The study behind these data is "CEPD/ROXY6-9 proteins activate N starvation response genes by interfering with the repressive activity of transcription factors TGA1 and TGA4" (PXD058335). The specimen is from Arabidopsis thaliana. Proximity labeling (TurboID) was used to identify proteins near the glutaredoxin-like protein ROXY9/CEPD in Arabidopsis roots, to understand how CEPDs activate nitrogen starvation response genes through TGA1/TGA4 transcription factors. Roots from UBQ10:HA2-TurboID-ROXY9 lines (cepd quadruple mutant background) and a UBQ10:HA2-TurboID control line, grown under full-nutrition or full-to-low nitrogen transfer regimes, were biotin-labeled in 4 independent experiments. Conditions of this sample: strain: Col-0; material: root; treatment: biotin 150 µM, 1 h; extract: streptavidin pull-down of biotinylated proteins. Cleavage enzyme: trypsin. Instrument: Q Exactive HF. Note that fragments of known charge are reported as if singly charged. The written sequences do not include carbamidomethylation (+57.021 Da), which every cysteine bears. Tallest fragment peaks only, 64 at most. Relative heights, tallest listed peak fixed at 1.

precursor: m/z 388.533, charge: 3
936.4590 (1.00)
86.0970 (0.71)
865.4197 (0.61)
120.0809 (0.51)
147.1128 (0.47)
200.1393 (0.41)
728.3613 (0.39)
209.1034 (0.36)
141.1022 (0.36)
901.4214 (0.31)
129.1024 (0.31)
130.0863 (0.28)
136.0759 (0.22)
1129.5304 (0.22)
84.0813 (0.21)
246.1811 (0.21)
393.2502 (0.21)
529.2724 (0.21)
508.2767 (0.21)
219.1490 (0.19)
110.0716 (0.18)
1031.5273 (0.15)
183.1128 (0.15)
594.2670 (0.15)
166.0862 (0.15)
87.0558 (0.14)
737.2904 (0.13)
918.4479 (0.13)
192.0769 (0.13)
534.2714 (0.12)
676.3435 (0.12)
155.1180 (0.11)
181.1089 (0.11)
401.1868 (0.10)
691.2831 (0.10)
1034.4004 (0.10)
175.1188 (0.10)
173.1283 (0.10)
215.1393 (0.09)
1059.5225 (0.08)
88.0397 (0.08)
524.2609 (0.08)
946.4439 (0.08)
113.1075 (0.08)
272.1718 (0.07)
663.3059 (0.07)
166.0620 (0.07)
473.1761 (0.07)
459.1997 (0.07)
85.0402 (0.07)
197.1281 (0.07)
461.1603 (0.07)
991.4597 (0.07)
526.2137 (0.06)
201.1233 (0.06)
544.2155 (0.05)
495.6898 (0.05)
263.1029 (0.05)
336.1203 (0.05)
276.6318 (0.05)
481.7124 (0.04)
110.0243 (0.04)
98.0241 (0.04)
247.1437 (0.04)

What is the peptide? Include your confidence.
NIAHGYDFVK - 0.99

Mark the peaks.
147.11 y1; 246.18 y2; 393.25 y3; 197.13 y3²⁺; 508.28 y4; 728.36 y6; 865.42 y7; 936.46 y8; 129.10 y1-H2O; 130.09 y1-NH3; 918.45 y8-H2O; 1031.53 y9-H2O; 87.06 a1; 200.14 a2; 181.11 int AH-CO; 209.10 int AH; 219.15 int FV-CO; 247.14 int FV; 263.10 int DF; 336.12 int GYD; 473.18 int HGYD; 84.08 Imm-K-NH3; 86.10 Imm-L/I; 88.04 Imm-D; 110.07 Imm-H; 120.08 Imm-F; 136.08 Imm-Y